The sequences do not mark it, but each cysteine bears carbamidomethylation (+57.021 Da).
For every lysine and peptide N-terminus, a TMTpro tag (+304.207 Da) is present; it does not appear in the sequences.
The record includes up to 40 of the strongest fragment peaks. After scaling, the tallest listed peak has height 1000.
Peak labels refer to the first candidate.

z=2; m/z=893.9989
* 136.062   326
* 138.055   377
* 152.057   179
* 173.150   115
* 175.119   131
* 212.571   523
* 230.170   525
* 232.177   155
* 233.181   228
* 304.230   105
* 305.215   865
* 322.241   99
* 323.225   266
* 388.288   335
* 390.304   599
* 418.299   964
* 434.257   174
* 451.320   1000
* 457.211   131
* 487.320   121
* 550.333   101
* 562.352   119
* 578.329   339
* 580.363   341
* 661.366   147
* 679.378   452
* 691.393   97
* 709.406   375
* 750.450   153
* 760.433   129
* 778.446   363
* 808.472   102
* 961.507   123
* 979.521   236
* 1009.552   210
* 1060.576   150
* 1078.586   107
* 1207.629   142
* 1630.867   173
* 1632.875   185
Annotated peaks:
y1: 451.320
y2: 580.363
y3: 709.406
y4: 808.472
y6: 1009.552
b1: 418.299
b2: 578.329
b3: 679.378
b4: 778.446
b6: 979.521
b7: 1078.586
b8: 1207.629
y2-H2O: 562.352
y3-H2O: 691.393
b3-H2O: 661.366
b4-H2O: 760.433
b6-H2O: 961.507
b7-H2O: 1060.576
a1: 390.304
a2: 550.333
a4: 750.450
whole tag: 305.215
Shortlist:
  LCTVNSVEEK	99%
Theoretical neutral mass: 1785.9792 Da
Precursor error: +2.3 ppm
Explained intensity: 63%
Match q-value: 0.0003
Precursor neutral mass: 1785.983 Da
Order not fixed by the main ion series: N5-S6

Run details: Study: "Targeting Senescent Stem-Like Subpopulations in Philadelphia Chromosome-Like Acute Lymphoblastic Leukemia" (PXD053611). Biological source: Mus musculus. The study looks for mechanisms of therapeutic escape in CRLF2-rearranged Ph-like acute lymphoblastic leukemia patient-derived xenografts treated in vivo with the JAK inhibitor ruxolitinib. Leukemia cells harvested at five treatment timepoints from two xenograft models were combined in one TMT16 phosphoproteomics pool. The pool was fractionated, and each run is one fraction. Sample details: run type: fraction series; material: leukemia cells from xenograft; health: CRLF2-rearranged Ph-like B-cell acute lymphoblastic leukemia; treatment: ruxolitinib in vivo; extract: TiO2 phosphopeptide enrichment; mixed channels: ruxolitinib 0, 3, 7, 28, 56 days in two xenograft models; fraction: 20. Digestion protease: trypsin. The mass spectrometer used was Q Exactive HF, with HCD as the fragmentation method.